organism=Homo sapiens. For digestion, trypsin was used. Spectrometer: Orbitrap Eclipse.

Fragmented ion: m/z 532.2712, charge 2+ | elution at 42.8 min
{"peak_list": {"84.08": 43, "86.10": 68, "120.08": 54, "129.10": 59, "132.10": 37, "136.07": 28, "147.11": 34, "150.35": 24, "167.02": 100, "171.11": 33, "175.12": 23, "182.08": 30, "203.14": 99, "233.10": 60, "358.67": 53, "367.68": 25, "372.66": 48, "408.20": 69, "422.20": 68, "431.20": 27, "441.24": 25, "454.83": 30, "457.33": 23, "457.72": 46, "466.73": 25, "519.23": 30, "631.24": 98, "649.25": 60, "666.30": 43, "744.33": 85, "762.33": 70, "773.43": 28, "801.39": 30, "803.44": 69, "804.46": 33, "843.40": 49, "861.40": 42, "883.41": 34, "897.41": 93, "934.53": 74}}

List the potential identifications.
EMGGHHIVAL
Match probability: 0.99
Not ruled out: none

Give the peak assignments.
[(86.10, "imm(L/I)"), (132.10, "y1"), (171.11, "internal-VA"), (203.14, "y2"), (233.10, "a2"), (372.66, "b7-H2O 2+"), (422.20, "b8-H2O 2+"), (431.20, "b8 2+"), (457.72, "b9-H2O 2+"), (466.73, "b9 2+"), (631.24, "b6-H2O"), (649.25, "b6"), (744.33, "b7-H2O"), (762.33, "b7"), (803.44, "y8"), (843.40, "b8-H2O"), (861.40, "b8")]

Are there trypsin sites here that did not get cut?
The peptide contains none.

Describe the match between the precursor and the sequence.
The calculated m/z comes out at 532.2713, for an error of -0.2 ppm.